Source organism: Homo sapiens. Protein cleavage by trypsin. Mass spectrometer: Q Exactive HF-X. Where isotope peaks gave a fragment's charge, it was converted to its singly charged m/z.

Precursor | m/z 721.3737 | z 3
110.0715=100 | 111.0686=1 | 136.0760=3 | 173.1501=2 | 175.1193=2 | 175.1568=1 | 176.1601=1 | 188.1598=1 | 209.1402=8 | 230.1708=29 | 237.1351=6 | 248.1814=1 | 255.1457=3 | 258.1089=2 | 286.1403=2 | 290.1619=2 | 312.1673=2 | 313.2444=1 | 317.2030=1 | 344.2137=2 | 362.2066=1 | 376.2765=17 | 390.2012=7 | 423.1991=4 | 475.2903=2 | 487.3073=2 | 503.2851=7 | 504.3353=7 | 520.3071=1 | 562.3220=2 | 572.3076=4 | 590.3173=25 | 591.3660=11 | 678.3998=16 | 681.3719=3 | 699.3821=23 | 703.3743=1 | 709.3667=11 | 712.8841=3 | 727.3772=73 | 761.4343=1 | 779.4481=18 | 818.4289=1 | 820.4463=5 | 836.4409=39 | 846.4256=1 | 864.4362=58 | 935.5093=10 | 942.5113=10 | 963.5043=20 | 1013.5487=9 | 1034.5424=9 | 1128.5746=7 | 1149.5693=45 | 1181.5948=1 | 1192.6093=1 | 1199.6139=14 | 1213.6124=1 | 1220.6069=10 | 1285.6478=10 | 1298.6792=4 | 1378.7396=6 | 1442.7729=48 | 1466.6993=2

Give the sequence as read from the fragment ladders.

The precursor at m/z 721.3737, charge 3+, has a neutral mass of 2161.099 Da.

With water plus a proton (19.018) as the starting point, the y ladder from the C-terminus reads:
y1 376.2765: +357.2587 = K(+229.16)
y2 504.3353: +128.0588 = Q
y3 591.3660: +87.0307 = S
y4 678.3998: +87.0338 = S
y5 779.4481: +101.0483 = T
y6 942.5113: +163.0632 = Y
y7 1013.5487: +71.0374 = A
y8 1128.5746: +115.0259 = D
y9 1199.6139: +71.0393 = A
y10 1298.6792: +99.0653 = V
From the final y ion to the whole peptide (MH+): 863.43 = an open gap

b ions, from the N-terminus, starting at a proton (1.007):
b1 390.2012: +389.1939 = C(+57.02) with the terminal +229.16
b2 503.2851: +113.0839 = L/I
b3 590.3173: +87.0322 = S
b4 727.3772: +137.0599 = H
b5 864.4362: +137.0590 = H
b6 963.5043: +99.0681 = V
b7 1034.5424: +71.0381 = A
b8 1149.5693: +115.0269 = D
b9 1220.6069: +71.0376 = A

The peptide that matches is (tmt)-C(cam)LSHHVADAYTSSQK(tmt), with a calculated mass of 2161.099 Da. These steps cannot tell L from I.

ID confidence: 99%
Explained peaks: y1 (376.2765) | y2 (504.3353) | y3 (591.3660) | y4 (678.3998) | y5 (779.4481) | y6 (942.5113) | y7 (1013.5487) | y8 (1128.5746) | y9 (1199.6139) | y10 (1298.6792) | b1 (390.2012) | b2 (503.2851) | b3 (590.3173) | b4 (727.3772) | b5 (864.4362) | b6 (963.5043) | b7 (1034.5424) | b8 (1149.5693) | b9 (1220.6069) | y2-NH3 (487.3073) | y5-H2O (761.4343) | y9-H2O (1181.5948) | b3-H2O (572.3076) | b4-H2O (709.3667) | b5-H2O (846.4256) | b11-H2O (1466.6993) | a1 (362.2066) | a2 (475.2903) | a3 (562.3220) | a4 (699.3821) | a5 (836.4409) | a6 (935.5093) | a9 (1192.6093) | internal-HV-CO (209.1402) | internal-HV (237.1351) | internal-ADA (258.1089) | internal-VAD (286.1403) | internal-HVAD (423.1991) | imm H (110.0715) | imm Y (136.0760) | tag ion (230.1708)